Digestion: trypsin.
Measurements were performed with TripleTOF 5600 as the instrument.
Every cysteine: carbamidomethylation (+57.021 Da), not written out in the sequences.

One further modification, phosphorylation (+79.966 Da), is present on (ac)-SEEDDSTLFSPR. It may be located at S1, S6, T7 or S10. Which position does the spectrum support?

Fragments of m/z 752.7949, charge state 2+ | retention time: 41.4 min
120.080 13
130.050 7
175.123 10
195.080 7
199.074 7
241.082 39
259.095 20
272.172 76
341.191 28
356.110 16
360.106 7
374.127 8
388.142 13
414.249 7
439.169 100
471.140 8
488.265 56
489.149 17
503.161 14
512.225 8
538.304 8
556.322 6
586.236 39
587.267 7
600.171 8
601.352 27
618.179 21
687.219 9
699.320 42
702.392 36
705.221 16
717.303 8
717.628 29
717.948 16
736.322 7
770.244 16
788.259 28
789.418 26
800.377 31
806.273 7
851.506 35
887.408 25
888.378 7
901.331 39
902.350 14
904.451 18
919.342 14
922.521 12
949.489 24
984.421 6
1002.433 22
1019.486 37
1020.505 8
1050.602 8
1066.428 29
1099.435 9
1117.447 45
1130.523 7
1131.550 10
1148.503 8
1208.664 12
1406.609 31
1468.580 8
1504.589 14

The site is S10, that is, (ac)-SEEDDSTLFS(ph)PR. y3 at 439.169, y4 at 586.236 and y5 at 699.320 will fit S10 but will not fit T7. Ion(s) y3 at 439.169, y4 at 586.236 and y5 at 699.320: match for S10, no match for S6. Evidence: y3 at 439.169, y5 at 699.320 and y9 at 1117.447. Fits S10. Does not fit S1.

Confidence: very high
Labelled peaks:
y2: 272.172
y3: 439.169
y4: 586.236
y5: 699.320
y6: 800.377
y7: 887.408
y8: 1002.433
y9: 1117.447
b1: 130.050
b2: 259.095
b3: 388.142
b4: 503.161
b5: 618.179
b6: 705.221
b7: 806.273
b8: 919.342
b9: 1066.428
y3-H3PO4: 341.191
y4-H3PO4: 488.265
y5-H3PO4: 601.352
y6-H3PO4: 702.392
y7-H3PO4: 789.418
y8-H3PO4: 904.451
y8-H2O: 984.421
y9-H3PO4: 1019.486
y9-H2O: 1099.435
y10-H3PO4: 1148.503
b2-H2O: 241.082
b5-H2O: 600.171
b6-H2O: 687.219
b7-H2O: 788.259
b8-H2O: 901.331
prec: 1504.589
int EDD: 360.106
int EEDD: 489.149
immonium F: 120.080